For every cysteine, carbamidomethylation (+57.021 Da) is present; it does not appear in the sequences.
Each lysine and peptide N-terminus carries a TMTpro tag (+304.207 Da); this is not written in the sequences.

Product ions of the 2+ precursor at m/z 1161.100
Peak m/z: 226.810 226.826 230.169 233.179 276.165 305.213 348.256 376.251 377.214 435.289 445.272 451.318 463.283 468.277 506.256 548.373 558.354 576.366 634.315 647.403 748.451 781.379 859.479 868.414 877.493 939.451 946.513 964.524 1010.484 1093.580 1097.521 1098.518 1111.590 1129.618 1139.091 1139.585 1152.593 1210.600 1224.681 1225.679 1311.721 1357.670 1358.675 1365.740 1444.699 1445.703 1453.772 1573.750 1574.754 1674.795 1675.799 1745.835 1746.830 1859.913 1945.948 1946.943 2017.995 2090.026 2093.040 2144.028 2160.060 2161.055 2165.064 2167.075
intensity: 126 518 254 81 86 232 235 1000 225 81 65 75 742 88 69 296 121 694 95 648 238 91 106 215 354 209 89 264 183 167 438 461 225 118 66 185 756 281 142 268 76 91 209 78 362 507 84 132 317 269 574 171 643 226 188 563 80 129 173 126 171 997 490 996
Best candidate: ASLATESFISAASFQETTR (99%)
PTMs: only the fixed ones
Share of listed intensity explained: 59%
Cleavages seen: 17 of 18
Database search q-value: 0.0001
Peak identities: {"276.165": "y(2)", "377.214": "y(3)", "506.256": "y(4)", "634.315": "y(5)", "781.379": "y(6)", "868.414": "y(7)", "939.451": "y(8)", "1010.484": "y(9)", "1097.521": "y(10)", "1210.600": "y(11)", "1357.670": "y(12)", "1444.699": "y(13)", "1573.750": "y(14)", "1674.795": "y(15)", "1745.835": "y(16)", "1945.948": "y(18)", "376.251": "b(1)", "463.283": "b(2)", "576.366": "b(3)", "647.403": "b(4)", "748.451": "b(5)", "877.493": "b(6)", "964.524": "b(7)", "1111.590": "b(8)", "1224.681": "b(9)", "1311.721": "b(10)", "1453.772": "b(12)", "445.272": "b(2)-H2O", "558.354": "b(3)-H2O", "859.479": "b(6)-H2O", "946.513": "b(7)-H2O", "1093.580": "b(8)-H2O", "348.256": "a(1)", "435.289": "a(2)", "548.373": "a(3)", "1152.593": "prec-NH3++", "305.213": "whole tag", "1098.518": "y(10) isotope", "1445.703": "y(13) isotope"}

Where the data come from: Enzyme used for proteolysis: trypsin. Tandem mass spectra were obtained on Orbitrap Fusion Lumos.